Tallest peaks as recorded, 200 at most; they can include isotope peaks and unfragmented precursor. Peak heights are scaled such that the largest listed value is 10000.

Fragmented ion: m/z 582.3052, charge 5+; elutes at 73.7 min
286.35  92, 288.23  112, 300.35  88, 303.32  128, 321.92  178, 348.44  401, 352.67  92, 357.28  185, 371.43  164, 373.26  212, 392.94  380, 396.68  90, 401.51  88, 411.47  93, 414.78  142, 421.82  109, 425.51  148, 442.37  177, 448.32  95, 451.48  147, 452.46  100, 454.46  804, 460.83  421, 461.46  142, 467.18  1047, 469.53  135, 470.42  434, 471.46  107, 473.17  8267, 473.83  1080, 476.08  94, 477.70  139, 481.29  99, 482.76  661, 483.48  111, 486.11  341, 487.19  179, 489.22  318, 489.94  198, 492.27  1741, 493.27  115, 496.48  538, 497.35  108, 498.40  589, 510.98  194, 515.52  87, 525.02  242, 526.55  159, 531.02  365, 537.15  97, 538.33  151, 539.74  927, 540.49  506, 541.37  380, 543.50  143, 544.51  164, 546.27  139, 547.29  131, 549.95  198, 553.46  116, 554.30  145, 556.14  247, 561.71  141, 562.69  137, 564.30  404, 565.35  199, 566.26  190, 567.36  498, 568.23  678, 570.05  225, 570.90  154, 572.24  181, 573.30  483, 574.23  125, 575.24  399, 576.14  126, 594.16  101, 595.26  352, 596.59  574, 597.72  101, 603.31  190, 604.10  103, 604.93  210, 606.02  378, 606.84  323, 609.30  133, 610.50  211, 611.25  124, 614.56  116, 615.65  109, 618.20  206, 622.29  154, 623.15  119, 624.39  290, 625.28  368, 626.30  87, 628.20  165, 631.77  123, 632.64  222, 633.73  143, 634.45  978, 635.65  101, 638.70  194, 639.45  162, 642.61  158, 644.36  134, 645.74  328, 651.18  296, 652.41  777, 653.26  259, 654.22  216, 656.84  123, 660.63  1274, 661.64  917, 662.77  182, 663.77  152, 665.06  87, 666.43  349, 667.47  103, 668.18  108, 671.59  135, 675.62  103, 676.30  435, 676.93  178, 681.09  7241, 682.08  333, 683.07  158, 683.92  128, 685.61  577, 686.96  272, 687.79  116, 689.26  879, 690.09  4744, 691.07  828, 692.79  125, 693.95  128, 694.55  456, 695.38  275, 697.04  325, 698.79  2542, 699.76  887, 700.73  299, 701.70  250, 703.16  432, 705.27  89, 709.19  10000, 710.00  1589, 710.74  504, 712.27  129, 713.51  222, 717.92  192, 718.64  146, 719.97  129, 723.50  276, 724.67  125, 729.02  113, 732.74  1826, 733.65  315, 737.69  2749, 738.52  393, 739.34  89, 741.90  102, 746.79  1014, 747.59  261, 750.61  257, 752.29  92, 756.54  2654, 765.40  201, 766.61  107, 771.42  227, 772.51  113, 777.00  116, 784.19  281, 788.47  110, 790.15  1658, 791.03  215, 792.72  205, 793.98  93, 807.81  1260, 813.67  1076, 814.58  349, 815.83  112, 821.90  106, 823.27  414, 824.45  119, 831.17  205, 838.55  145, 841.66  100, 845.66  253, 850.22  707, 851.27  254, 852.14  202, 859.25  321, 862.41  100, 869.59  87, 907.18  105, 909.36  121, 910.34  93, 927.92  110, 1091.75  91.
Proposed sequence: IADALASAAGHLDD(+57.02)LPGALSALSDLHAHK, speculative or IADALASAAGH(+57.02)LDDLPGALSALSDLHAHK, speculative or IADALASAAGHLD(+57.02)DLPGALSALSDLHAHK, speculative
These differ only in where the modification sits.
Assigned peaks for the leading candidate: y4 (492.27); y10 2+ (539.74); y13 2+ (660.63); y14 2+ (709.19); y14 3+ (473.17); y21 3+ (732.74); b8 (713.51); b15 2+ (746.79); b14-H2O 2+ (681.09); b15-H2O 2+ (737.69); b14 2+ or y19 3+ (690.09); y4 isotope (493.27)

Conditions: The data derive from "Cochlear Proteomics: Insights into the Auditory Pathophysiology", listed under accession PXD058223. Species of origin: Mus musculus. Recorded for this sample: strain: BALB/c; material: cochlea. Proteins were proteolysed with trypsin. MS/MS on LTQ Orbitrap Velos, fragmentation by CID. Fragment masses are of low resolution, good to about 0.5 m/z.